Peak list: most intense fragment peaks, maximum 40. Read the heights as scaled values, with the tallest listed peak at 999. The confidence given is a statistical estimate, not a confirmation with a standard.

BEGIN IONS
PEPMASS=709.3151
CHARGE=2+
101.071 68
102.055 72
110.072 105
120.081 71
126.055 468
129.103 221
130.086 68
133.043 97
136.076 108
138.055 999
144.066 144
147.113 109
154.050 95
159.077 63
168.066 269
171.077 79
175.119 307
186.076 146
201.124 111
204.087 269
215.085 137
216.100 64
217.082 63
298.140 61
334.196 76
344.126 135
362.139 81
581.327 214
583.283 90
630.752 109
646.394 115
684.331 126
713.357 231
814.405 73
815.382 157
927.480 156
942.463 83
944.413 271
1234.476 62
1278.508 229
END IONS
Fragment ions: 102.055 (imm E), 136.076 (imm Y), 159.077 (b2), 175.119 (y1), 583.283 (y5), 684.331 (y6), 944.413 (y8)
Possible sequences:
1. ASTDVEMTSSAYR (confidence 99%)
Calculated monoisotopic mass: 1416.6191 Da
Mass error: -2.4 ppm
Intensity explained: 16%
Backbone bonds with an ion: 5 of 12
Protein: Histone-lysine N-methyltransferase NSD3 (NSD3, Q9BZ95)
Position in protein: 636-648
Taxon: Homo sapiens
Measured neutral mass: 1416.616 Da
Order taken from the database: A1-S2, T3-V5, E6-M7, S9-Y12

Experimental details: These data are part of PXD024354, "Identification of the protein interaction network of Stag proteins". Biological source: Homo sapiens. Recorded for this sample: strain: HCT116 RAD21-mAID-mClover OsTIR1; material: chromatin-bound protein immunoprecipitate. Cleaved with trypsin. The experiment used Q Exactive as its mass spectrometer. Fragment m/z values are singly charged equivalents where a charge could be assigned, and as recorded otherwise.